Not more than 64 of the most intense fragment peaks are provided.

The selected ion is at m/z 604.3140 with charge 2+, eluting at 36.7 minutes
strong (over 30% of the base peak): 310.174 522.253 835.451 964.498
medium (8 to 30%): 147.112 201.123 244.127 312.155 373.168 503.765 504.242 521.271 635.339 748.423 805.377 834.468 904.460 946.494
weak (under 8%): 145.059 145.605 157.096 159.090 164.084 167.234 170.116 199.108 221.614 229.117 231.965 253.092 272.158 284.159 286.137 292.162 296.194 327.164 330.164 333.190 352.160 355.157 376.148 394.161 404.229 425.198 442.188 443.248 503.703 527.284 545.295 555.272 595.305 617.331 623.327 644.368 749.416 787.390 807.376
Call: SGVESILPN[Deamidated]YK - 0.99
Chemical formula: C54H86N12O19 | Calculated monoisotopic mass: 1206.6132 Da | Matched intensity: 71% | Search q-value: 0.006 | Stretches of unproven order: S1-G2
What each peak is:
m/z 145.06: b2
m/z 147.11: y1
m/z 157.10: internal GV
m/z 201.12: internal SI
m/z 229.12: internal VE
m/z 244.13: b3
m/z 286.14: internal GVE
m/z 292.16: y2-H2O
m/z 310.17: y2
m/z 312.16: internal ESI-H2O
m/z 330.16: internal ESI
m/z 355.16: b4-H2O
m/z 373.17: b4
m/z 376.15: internal PN[Deamidated]Y
m/z 425.20: y3
m/z 442.19: b5-H2O
m/z 443.25: internal ESIL
m/z 504.24: y4-H2O
m/z 522.25: y4
m/z 555.27: b6-H2O
m/z 595.31: precursor-H2O 2+
m/z 635.34: y5
m/z 748.42: y6
m/z 835.45: y7
m/z 946.49: y8-H2O
m/z 964.50: y8

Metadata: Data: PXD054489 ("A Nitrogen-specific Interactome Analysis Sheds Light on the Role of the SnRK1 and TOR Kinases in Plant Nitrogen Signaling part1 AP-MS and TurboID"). Sample organism: Arabidopsis thaliana. The sample was digested using trypsin. The instrument used was Q Exactive.